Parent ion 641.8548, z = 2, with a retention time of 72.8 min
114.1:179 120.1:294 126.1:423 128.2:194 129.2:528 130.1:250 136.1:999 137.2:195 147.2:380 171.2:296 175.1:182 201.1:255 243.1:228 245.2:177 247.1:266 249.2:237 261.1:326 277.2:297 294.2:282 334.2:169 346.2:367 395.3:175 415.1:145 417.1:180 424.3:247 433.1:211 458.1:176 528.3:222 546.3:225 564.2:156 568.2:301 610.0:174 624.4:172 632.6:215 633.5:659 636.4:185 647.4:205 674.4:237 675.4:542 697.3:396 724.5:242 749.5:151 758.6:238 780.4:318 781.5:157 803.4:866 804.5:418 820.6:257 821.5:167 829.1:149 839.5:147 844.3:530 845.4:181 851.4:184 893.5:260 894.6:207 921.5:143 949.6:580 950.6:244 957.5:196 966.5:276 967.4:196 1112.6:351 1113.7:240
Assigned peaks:
y1 147.2
y2 294.2
y3 395.3
y5 636.4
y6 749.5
y7 820.6
y8 949.6
y9 1112.6
b1 171.2
b2 334.2
b5 647.4
y1-H2O 129.2
y2-NH3 277.2
F immonium 120.1
Y immonium 136.1
y7 13C 821.5
y8 13C 950.6
y9 13C 1113.7
Plausible peptides: {"[Acetyl]-KYEAIQLTFK": "75%", "K[Acetyl]YEAIQLTFK": "10%"}
These differ only in where the modification sits.
Neutral mass: 1281.695 Da

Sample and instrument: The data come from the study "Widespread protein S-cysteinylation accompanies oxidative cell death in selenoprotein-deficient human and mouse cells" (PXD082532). The study's record names Homo sapiens and Mus musculus. Cleaved with trypsin. For these measurements the instrument was Orbitrap Fusion Lumos and fragmentation was done by HCD. Expect fragment mass errors of up to 0.5 m/z.